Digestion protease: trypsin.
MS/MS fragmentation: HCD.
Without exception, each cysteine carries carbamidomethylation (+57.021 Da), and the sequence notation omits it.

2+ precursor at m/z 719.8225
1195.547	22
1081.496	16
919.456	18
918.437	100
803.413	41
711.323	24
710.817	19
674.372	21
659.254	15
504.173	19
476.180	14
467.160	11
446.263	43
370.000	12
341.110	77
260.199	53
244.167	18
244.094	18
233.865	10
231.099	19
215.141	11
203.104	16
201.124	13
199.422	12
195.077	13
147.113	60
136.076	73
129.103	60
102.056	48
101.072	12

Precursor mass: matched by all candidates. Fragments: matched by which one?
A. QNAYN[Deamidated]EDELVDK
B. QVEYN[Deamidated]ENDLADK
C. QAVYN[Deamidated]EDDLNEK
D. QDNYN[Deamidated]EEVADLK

The answer is D.

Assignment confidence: very strong, 99%
Ion assignments: 101.072 = a1; 102.056 = imm. E; 129.103 = y1-H2O; 136.076 = imm. Y; 147.113 = y1; 244.094 = b2; 260.199 = y2; 341.110 = b3-NH3; 446.263 = y4; 504.173 = b4-NH3; 674.372 = y6; 710.817 = prec-H2O²⁺; 711.323 = prec-H2O²⁺+i; 803.413 = y7; 918.437 = y8; 1081.496 = y9; 1195.547 = y10